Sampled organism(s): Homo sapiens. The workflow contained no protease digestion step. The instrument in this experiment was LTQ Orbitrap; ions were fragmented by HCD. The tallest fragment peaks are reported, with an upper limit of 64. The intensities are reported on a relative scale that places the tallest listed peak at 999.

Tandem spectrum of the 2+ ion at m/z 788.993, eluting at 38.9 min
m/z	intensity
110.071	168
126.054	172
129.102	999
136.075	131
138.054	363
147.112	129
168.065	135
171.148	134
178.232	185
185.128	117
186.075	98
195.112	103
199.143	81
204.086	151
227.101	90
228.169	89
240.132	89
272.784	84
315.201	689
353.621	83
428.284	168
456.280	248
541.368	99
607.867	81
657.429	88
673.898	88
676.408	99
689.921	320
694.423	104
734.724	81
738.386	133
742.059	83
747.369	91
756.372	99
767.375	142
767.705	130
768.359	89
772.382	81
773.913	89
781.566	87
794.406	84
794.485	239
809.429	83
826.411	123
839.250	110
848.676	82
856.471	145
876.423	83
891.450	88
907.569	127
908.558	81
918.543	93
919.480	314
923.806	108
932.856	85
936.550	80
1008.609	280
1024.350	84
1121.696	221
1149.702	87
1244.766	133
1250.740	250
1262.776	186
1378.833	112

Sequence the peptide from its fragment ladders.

In neutral form, the 2+ precursor at m/z 788.993 has a mass of 1575.971 Da.

We read the y series from the C-terminus, starting from water plus a proton (19.018):
y1 147.112: +128.094 = K
y3 315.201: +168.089 = a gap that fits A + P (order open)
y4 428.284: +113.083 = L/I
y6 657.429: +229.145 = a gap that fits K + T (order open)
y7 794.485: +137.056 = H
y8 907.569: +113.084 = L/I
y9 1008.609: +101.040 = T
y10 1121.696: +113.087 = L/I
y11 1250.740: +129.044 = E
y12 1378.833: +128.093 = K
Step from the final y ion to the whole peptide (MH+): 198.15 = possibly V + V

b ladder, starting at 1.007 for a proton, read from the N-terminus:
b2 199.143: +198.136 = possibly V + V
b4 456.280: +257.137 = a gap that fits E + K, or R + T (order open)
b(n) 1149.702: +693.422 = an open gap
b(n) 1262.776: +113.074 = L/I
Subtract the last b ion from the whole peptide (MH+, less water): 296.19 = an open gap

From these steps alone: {198.136}KELTLH{229.145}L{168.089}K. L is written for L/I.

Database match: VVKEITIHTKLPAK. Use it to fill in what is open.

198.136 = VV (calculated 198.137)
229.145 = TK (calculated 229.143)
168.089 = PA (calculated 168.090)
Peptide mass: 1575.971 Da (calculated).

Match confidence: 99%
Peak annotations: {"129.102": "y1-H2O", "315.201": "y3", "689.921": "y12++", "1008.609": "y9", "1250.740": "y11", "456.280": "b4", "794.485": "y7", "1121.696": "y10", "1262.776": "b11", "428.284": "y4", "110.071": "immonium H", "171.148": "a2", "1244.766": "b11-H2O", "147.112": "y1", "907.569": "y8", "1378.833": "y12", "657.429": "y6", "1149.702": "b10", "199.143": "b2"}